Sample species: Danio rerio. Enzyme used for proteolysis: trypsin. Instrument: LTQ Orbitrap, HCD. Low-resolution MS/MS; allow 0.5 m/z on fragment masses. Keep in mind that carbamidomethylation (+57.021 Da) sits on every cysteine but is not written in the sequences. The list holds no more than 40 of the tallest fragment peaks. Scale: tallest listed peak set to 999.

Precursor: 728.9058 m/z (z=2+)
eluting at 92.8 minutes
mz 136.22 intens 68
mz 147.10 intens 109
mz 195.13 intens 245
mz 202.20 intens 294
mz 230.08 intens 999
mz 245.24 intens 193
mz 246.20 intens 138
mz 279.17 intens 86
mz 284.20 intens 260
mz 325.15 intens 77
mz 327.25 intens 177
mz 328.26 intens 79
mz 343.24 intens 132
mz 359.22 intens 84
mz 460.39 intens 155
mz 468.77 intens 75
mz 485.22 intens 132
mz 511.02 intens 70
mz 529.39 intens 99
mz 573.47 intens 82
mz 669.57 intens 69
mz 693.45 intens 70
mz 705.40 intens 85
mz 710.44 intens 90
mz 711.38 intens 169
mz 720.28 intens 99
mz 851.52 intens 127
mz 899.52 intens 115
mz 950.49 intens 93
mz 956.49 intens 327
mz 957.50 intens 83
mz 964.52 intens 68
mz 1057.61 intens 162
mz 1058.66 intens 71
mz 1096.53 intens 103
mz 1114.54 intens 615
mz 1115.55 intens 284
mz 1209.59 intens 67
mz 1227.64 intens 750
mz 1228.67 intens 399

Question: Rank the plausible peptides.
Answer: TQLGTGYYLTLVK (0.99)

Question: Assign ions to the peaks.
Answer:
- b2, 230.08
- y11, 1227.64
- y10, 1114.54
- y11 M+1, 1228.67
- y8, 956.49
- a2, 202.20
- y10 M+1, 1115.55
- y9, 1057.61
- y4, 460.39
- y2, 246.20
- b3, 343.24
- y7, 899.52
- y1, 147.10
- y10-H2O, 1096.53
- y9^2+, 529.39
- y3, 359.22
- y8 M+1, 957.50
- y5, 573.47
- b3-H2O, 325.15
- y9 M+1, 1058.66
- a7, 693.45
- y12-H2O^2+, 669.57
- immonium Y, 136.22
- y11-H2O, 1209.59

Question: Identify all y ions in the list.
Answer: y1, y2, y3, y4, y5, y7, y8, y9, y10 and y11.